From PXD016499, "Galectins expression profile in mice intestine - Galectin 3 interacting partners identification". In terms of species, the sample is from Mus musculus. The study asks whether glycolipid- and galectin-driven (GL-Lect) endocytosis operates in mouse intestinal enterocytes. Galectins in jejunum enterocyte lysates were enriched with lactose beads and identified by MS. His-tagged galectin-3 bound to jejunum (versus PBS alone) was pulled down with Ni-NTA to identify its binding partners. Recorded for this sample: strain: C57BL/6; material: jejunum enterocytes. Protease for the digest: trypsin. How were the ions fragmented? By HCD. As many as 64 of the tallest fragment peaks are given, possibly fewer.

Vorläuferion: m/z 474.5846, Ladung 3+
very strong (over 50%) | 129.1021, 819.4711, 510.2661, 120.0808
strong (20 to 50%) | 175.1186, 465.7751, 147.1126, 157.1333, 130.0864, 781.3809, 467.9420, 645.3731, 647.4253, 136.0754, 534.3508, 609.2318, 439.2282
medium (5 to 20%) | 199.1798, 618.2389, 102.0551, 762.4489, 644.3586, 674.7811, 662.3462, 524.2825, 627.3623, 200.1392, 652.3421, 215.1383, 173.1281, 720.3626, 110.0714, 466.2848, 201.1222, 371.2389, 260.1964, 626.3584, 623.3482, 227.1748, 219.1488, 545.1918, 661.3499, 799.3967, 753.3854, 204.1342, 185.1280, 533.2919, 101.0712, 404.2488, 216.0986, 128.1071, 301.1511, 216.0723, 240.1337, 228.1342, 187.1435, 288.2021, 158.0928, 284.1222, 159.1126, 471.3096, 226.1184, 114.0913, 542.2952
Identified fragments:
101.07: immonium Q
102.06: immonium E
136.08: immonium Y
158.09: y_1-NH3
175.12: y_1
439.23: y_3
510.27: y_4
524.28: b_4-H2O
542.30: b_4
623.35: y_5
652.34: b_5-H2O
781.38: b_6-H2O
799.40: b_6
Proposed peptide: [+42.0106]-TRLEQEIATYR
Estimated confidence: possible, 45%
Other possibilities: none
Precursor neutral mass: 1420.732 Da